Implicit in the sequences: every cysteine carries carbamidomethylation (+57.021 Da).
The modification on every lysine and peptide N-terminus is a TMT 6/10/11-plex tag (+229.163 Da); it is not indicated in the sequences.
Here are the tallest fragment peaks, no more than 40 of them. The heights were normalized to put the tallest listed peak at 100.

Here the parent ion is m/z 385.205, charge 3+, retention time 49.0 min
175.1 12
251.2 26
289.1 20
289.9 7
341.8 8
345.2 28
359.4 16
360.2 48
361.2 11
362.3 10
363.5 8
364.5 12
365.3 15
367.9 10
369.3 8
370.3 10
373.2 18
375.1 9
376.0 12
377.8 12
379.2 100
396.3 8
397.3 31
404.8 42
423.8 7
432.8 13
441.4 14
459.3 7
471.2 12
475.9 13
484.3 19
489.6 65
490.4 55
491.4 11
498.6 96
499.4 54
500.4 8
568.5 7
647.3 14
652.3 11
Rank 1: DRYEANR with an M+1 precursor (90%)
Share of listed intensity explained: 50%
Bond coverage: 5 of 6
Observed mass: 1152.593 Da (M+1 peak)
Matched peaks:
| m/z | ion |
|---|---|
| 175.1 | y1 |
| 289.1 | y2 |
| 360.2 | y3 |
| 652.3 | y5 |
| 404.8 | y6^2 |
| 345.2 | b1 |
| 251.2 | b2^2 |
| 397.3 | b4^2 |
| 432.8 | b5^2 |
| 489.6 | b6^2 |
| 484.3 | b2-NH3 |
| 647.3 | b3-NH3 |
| 423.8 | b5-H2O^2 |
| 379.2 | precursor-H2O^3 |
| 361.2 | y3 M+1 |

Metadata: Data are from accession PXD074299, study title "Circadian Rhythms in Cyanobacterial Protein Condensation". The sample is from Synechococcus elongatus PCC 7942 = FACHB-805. Experimental condition: strain: PCC 7942; time: dawn; extract: soluble supernatant fraction. Cleaved with trypsin. Precursors were fragmented using CID; instrument: Orbitrap Fusion Lumos. Fragments were measured at unit resolution, so match them within 0.5 m/z.